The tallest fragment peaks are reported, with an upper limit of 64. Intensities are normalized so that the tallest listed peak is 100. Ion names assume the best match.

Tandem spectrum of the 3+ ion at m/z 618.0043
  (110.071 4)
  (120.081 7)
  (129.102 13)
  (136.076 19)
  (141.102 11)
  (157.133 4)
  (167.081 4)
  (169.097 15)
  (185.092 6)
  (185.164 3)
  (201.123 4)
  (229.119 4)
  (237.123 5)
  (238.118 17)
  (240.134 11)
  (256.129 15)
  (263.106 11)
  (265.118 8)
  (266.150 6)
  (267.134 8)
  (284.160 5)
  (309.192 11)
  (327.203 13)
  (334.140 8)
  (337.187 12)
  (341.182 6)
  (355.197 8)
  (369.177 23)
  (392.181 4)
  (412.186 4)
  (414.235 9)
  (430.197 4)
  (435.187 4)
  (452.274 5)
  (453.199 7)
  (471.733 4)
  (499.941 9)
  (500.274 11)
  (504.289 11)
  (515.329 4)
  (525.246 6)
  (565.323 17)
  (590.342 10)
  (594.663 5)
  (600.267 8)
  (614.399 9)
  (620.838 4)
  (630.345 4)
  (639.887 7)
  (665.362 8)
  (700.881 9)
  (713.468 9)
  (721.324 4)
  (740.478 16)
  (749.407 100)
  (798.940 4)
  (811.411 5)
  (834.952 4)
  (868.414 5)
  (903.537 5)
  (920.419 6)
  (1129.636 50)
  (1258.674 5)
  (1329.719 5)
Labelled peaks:
ion	m/z
y14(2+)	749.41
y10	1129.64
internal PAAE	369.18
immonium Y	136.08
y10(2+)	565.32
b3-H2O	238.12
y7	740.48
b2	169.10
b3	256.13
a4	327.20
b4-H2O	337.19
internal PAA	240.13
a2	141.10
y13(2+)	700.88
y12(2+)	665.36
b4	355.20
internal PSV-H2O	266.15
internal PS	185.09
internal PSV	284.16
y8	903.54
y8(2+)	452.27
y11	1258.67
y12	1329.72
y15(2+)	798.94
y5	515.33
internal PS-H2O	167.08
y11-H2O(2+)	620.84
Peptide: APSVPAAEPEYPKGIRAV - 99%
Calculated mass: 1850.9890 Da
Precursor mass error: +1.1 ppm
Bond coverage: 10 of 17
From protein: Adenylate kinase 2, mitochondrial (AK2, P54819)
Observed mass: 1850.991 Da
Order taken from the database: A1-P2, P9-E10, P12-K13, G14-V18

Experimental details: The specimen is from Homo sapiens. Experimental condition: extract: HLA-I bound peptides (immunoprecipitation). The samples were not digested with a protease. Acquisition: HCD on Orbitrap Fusion Lumos.